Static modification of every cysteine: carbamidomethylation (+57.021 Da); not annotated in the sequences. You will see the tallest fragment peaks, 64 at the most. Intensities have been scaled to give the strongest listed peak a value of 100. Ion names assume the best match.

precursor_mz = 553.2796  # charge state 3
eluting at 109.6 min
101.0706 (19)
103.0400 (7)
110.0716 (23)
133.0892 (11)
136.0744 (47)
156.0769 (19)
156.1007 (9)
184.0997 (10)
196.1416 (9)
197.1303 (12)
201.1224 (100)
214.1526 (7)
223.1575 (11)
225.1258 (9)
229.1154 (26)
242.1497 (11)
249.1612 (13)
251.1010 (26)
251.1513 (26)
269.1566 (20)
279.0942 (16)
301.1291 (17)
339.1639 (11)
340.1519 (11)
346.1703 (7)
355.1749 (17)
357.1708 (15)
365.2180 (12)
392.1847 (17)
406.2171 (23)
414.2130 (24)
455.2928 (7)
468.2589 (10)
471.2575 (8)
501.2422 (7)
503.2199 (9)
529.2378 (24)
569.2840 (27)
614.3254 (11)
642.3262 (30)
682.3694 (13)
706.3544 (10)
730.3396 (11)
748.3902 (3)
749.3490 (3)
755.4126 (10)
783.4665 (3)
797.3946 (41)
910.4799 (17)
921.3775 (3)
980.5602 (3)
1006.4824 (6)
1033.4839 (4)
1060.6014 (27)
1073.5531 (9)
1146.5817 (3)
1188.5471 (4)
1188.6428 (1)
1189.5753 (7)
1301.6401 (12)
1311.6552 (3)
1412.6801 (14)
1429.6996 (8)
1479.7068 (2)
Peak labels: 156.0769 [y1], 269.1566 [y2], 406.2171 [y3], 569.2840 [y4], 682.3694 [y5], 797.3946 [y6], 910.4799 [y7], 1073.5531 [y8], 1188.5471 [y9], 1301.6401 [y10], 1429.6996 [y11], 229.1154 [b2], 357.1708 [b3], 642.3262 [y10-H2O²⁺], 1412.6801 [y11-NH3], 706.3544 [y11-H2O²⁺], 339.1639 [b3-H2O], 340.1519 [b3-NH3], 730.3396 [b6-H2O], 201.1224 [a2], 214.1526 [internal LQ-CO], 242.1497 [internal LQ], 251.1010 [internal DY-CO], 279.0942 [internal DY], 301.1291 [internal YH], 414.2130 [internal LYH], 529.2378 [internal DLYH], 101.0706 [imm. Q], 110.0716 [imm. H], 136.0744 [imm. Y]
Leading candidate: DLQLDYIDLYHIH
Certainty: 99%
Runners-up: none found
Elemental formula: C77H112N18O23
Bonds covered: 11 of 12
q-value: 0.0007
Specificity: one end was not made by the enzyme

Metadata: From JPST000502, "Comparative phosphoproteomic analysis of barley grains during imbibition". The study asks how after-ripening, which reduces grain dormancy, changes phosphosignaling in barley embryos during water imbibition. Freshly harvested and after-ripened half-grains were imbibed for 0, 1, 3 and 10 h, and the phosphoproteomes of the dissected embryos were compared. Embryos from imbibed half-grains were extracted in 8 M urea, digested with Lys-C and trypsin, and SDB-XC desalted. Phosphopeptides were enriched by HAMMOC titania tips and analysed by LC-MS/MS on a TripleTOF 5600. Experimental condition: organism: Hordeum vulgare; strain: Golden Promise; material: embryo; extract: phosphopeptide enrichment (HAMMOC, titania). The digesting enzyme was trypsin. Instrument | TripleTOF 5600.